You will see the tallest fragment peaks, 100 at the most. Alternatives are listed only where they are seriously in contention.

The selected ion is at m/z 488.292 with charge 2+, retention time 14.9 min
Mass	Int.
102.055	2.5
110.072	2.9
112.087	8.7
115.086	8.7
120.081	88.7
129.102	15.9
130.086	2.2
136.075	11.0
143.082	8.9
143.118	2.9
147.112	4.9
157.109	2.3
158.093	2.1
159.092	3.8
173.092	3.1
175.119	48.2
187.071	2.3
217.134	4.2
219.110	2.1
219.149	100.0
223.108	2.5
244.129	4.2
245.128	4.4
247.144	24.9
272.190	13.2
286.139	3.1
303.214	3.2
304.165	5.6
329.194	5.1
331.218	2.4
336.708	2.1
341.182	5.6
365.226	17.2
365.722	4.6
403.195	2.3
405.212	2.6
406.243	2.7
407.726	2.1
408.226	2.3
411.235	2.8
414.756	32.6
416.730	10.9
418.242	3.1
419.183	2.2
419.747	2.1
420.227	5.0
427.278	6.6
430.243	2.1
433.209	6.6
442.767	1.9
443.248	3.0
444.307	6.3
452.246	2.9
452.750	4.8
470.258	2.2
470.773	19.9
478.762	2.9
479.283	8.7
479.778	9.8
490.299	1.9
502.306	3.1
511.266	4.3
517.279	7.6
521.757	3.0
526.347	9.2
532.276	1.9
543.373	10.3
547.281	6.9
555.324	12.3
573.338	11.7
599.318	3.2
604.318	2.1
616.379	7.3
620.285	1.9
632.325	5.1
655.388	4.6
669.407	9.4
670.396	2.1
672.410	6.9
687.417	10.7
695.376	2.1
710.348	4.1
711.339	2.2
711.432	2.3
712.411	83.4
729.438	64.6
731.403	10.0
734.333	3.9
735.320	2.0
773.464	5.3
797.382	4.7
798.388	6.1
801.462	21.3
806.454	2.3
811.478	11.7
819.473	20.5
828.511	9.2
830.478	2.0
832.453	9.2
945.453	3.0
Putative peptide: FVGEVIRR
Probability: 99%
PTMs: none
Formula: C44H74N14O11
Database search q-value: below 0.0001
Protein: Large ribosomal subunit protein uL6 (rplF, B2UQM5)
Protein positions: 164-171
Residues the ladder does not order: none
Marked peaks:
175.12: y1
331.22: y2
444.31: y3
543.37: y4
272.19: y4^2+
672.41: y5
336.71: y5^2+
729.44: y6
365.23: y6^2+
828.51: y7
414.76: y7^2+
247.14: b2
304.17: b3
433.21: b4
532.28: b5
801.46: b7
157.11: y1-18
158.09: y1-17
427.28: y3-17
526.35: y4-17
655.39: y5-17
711.43: y6-18
712.41: y6-17
811.48: y7-17
406.24: y7-17^2+
219.15: a2
405.21: a4
773.46: a7
479.28: parent-18^2+
479.78: parent-17^2+
187.07: internal-GE
286.14: internal-VGE
102.06: Imm-E
112.09: Imm-R-17
120.08: Imm-F
Probable co-eluting peptide: KQYPFSYEDRK [z=3] - y1 147.11, y2 303.21, y3 418.24, b3 420.23, b4 517.28, y4 547.28, y5 710.35, y6 797.38

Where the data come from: Organism: Akkermansia muciniphila ATCC BAA-835. Conditions of this sample: strain: MucT (ATCC BAA-835); material: cells; medium: basal medium; treatment: vehicle control; time: 21 h. Proteins were proteolysed with trypsin. The instrument was Orbitrap Exploris 480, and the fragmentation method was HCD.